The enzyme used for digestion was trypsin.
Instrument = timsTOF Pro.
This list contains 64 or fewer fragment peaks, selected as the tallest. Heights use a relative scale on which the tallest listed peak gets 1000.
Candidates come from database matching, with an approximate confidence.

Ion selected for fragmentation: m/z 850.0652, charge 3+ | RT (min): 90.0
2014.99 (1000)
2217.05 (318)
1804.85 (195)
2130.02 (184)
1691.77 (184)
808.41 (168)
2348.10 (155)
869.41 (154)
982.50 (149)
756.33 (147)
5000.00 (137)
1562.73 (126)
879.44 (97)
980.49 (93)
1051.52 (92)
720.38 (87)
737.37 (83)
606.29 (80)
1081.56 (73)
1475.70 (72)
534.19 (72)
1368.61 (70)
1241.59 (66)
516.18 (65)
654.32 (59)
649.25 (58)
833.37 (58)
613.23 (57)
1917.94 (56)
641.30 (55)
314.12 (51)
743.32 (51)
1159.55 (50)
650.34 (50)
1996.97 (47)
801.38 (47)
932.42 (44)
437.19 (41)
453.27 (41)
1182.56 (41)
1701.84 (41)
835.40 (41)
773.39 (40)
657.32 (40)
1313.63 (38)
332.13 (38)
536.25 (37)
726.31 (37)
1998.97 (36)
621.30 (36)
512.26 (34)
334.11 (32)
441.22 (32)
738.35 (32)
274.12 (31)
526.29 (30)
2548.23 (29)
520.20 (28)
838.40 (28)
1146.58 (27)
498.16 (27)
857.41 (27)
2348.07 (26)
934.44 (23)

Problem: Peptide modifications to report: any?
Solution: Yes. The peptide carries the following: carbamidomethylation on C13.

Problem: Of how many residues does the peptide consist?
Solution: Number of residues: 22.

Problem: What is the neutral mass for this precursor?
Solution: 2547.174 Da, obtained as 3 × (m/z − 1.00728).

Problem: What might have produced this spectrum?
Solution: EAMSDPLLESYAC[Carbamidomethyl]VLLDEAHER, 0.99

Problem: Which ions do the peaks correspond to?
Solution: b(3)-18 = 314.12 | b(3) = 332.13 | MSD internal = 334.11 | y(3) = 441.22 | PLLE internal = 453.27 | y(4) = 512.26 | b(5)-18 = 516.18 | b(5) = 534.19 | b(6)-18 = 613.23 | y(10)^2+ = 621.30 | y(5) = 641.30 | b(7)-18 = 726.31 | y(12)^2+ = 738.35 | y(6) = 756.33 | b(8) = 857.41 | y(7) = 869.41 | y(8) = 982.50 | y(9) = 1081.56 | y(10) = 1241.59 | y(12) = 1475.70 | y(13) = 1562.73 | y(14) = 1691.77 | y(15) = 1804.85 | y(16) = 1917.94 | y(17)-18 = 1996.97 | y(17) = 2014.99 | y(18) = 2130.02 | y(19) = 2217.05 | y(20) = 2348.10

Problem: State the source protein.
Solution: RNA helicase (EDS130_LOCUS21776, A0A814MKD6, Adineta ricciae), residues 188 to 209 (not unique: other genes encoding it, 1).

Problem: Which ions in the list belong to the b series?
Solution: b3, b5 and b8.

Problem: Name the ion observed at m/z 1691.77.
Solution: It is y(14) at m/z 1691.77: the last 14 residues (ESYACVLLDEAHER), charge 1+.

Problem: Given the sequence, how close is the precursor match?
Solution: The mass error is +4.6 ppm, as the calculated m/z is 850.0613.